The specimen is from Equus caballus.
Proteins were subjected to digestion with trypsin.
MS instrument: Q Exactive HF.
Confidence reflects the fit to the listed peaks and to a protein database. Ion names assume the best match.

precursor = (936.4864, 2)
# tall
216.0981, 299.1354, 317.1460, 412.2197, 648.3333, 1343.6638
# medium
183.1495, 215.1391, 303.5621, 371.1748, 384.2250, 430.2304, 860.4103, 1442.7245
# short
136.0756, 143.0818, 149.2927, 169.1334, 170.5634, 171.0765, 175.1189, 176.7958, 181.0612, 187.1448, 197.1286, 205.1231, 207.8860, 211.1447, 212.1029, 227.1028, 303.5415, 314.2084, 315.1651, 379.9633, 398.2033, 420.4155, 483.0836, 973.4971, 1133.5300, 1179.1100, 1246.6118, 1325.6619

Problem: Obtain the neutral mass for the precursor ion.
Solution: A neutral mass of 1870.958 Da follows from (m/z − 1.00728) × 2.

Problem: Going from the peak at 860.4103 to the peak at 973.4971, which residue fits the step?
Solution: They sit 113.0868 apart, and that matches leucine or isoleucine (L/I) (residue mass 113.0841).

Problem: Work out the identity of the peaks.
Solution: 175.12 y1 | 648.33 y6 | 860.41 y8 | 973.50 y9 | 1133.53 y10 | 1246.61 y11 | 1343.66 y12 | 1442.72 y13 | 216.10 b2 | 317.15 b3 | 430.23 b4 | 1325.66 y12-H2O | 299.14 b3-H2O | 412.22 b4-H2O | 169.13 VP-CO internal | 183.15 PI-CO internal | 187.14 TI-CO internal | 197.13 VP internal | 211.14 PI internal | 215.14 TI internal | 314.21 TIV internal | 371.17 PIC[+57.0215] internal

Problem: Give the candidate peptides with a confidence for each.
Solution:
* SQTIVPIC[+57.0215]LPDSGLSER 0.99

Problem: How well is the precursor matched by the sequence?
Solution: +6.6 ppm, based on a calculated m/z of 936.4802.

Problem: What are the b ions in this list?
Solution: b2, b3 and b4.